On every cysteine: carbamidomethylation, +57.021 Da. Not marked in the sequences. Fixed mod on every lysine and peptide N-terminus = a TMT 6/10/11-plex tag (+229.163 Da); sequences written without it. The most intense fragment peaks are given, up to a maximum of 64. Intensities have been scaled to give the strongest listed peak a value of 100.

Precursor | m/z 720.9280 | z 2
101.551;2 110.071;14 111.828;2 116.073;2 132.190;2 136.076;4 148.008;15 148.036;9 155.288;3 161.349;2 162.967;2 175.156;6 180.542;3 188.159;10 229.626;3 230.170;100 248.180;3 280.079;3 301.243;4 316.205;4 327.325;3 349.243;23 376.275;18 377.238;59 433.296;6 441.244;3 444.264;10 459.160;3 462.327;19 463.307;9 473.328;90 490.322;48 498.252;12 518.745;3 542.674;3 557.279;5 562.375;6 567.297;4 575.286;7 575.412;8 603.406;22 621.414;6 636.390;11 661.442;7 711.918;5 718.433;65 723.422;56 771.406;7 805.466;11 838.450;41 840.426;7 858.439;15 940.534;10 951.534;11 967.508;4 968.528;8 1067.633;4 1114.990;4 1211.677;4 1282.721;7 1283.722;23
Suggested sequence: FIIN[Deamidated]SYPK
Reliability: 99%
Modifications: deamidation on N4; Molecular formula: C64[13C]8H111N11[15N]2O17; Intensity explained: 71%; Cleavages seen: 7 of 7; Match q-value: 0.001; Protein: Small ribosomal subunit protein mS39 (Ptcd3, Q14C51); Position in protein: 120-127
Identified fragments:
mz,ion
376.275,y1
473.328,y2
636.390,y3
723.422,y4
838.450,y5
951.534,y6
377.238,b1
490.322,b2
603.406,b3
718.433,b4
805.466,b5
968.528,b6
349.243,a1
462.327,a2
575.412,a3
940.534,a6
711.918,prec-H2O(2+)
136.076,imm. Y
230.170,tag ion

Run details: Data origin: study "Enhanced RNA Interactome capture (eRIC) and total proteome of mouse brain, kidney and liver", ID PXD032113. The specimen is from Mus musculus. Recorded for this sample: strain: C57BL/6J; genotype: wild type. Enzymatic digestion was performed using trypsin. The spectra were recorded on Orbitrap Fusion Lumos.